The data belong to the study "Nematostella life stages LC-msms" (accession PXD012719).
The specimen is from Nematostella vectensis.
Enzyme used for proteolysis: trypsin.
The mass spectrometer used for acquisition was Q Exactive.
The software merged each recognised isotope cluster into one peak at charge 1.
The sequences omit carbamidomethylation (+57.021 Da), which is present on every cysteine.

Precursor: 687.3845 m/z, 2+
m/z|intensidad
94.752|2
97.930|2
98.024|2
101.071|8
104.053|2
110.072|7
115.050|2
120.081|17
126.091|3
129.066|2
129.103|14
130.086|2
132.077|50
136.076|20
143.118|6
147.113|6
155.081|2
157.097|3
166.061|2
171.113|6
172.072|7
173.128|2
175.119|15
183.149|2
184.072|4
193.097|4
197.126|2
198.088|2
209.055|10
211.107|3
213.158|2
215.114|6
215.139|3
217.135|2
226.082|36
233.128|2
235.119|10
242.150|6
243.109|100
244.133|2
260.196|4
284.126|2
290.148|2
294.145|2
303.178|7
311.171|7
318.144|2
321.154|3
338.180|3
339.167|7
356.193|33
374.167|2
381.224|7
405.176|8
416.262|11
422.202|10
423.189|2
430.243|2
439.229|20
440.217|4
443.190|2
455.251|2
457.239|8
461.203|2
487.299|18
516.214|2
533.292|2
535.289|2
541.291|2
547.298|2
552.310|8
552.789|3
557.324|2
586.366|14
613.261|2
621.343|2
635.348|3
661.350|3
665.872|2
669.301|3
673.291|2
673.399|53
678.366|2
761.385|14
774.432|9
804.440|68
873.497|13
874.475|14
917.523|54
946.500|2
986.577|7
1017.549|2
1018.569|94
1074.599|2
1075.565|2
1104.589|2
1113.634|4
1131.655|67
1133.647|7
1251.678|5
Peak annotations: y1 (175.119); y2 (303.178); y3 (416.262); y4 (487.299); y5 (586.366); y6 (673.399); y7 (804.440); y8 (917.523); y9 (1018.569); y10 (1131.655); b2 (243.109); b3 (356.193); b4 (457.239); y10-H2O++ (557.324); b2-NH3 (226.082); b3-H2O (338.180); b3-NH3 (339.167); b4-H2O (439.229); b4-NH3 (440.217); b5-H2O (552.310); a2 (215.114); VA-CO internal (143.118); VA internal (171.113); LT internal (215.139); QL internal (242.150); imm. Q (101.071); imm. M (104.053)
Best candidate: NQLTLMSVALQR 0.99
Formula: C58H104N18O18S | Precursor error: +3.5 ppm | Explained intensity: 64% | Protein: Eukaryotic translation initiation factor 3 subunit A (v1g190699, A7SK48) | Location: 527-538 | Observed mass: 1372.754 Da | Stretches of unproven order: N1-Q2